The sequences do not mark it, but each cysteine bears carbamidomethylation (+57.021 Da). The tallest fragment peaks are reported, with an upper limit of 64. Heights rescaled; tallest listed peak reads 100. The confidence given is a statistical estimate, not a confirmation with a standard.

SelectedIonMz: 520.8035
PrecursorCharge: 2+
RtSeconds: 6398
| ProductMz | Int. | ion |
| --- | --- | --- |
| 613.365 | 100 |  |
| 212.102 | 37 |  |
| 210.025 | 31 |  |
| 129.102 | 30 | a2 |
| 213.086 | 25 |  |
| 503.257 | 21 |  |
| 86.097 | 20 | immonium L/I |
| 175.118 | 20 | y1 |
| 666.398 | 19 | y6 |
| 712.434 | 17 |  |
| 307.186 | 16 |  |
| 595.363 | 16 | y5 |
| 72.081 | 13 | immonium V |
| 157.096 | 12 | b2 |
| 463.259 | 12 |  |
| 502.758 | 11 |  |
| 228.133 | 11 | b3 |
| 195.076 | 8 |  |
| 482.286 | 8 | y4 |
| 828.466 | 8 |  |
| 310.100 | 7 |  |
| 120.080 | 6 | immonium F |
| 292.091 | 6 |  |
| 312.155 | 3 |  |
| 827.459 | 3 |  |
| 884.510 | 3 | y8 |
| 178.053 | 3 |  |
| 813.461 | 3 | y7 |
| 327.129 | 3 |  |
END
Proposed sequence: GVAFAIAHVR
Assignment confidence: almost certain, 99%
Could also be: none in contention
Calculated mass: 1039.5927 Da | Precursor mass error: -0.2 ppm | Matched intensity: 34% | Bond coverage: 6 of 9 | Protein: Peptidase (PP_4583, Q88E83) | Location: 475-484 | Precursor neutral mass: 1039.592 Da
Probably mixed in: NPDVPELVR [z=2] - b2 (212.102); b3 (327.129); y5 (613.365); y6 (712.434); y7 (827.459)

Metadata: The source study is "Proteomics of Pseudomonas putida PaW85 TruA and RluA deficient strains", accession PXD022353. Organism of origin: Pseudomonas putida KT2440. For digestion, trypsin was used. Instrument: LTQ Orbitrap XL.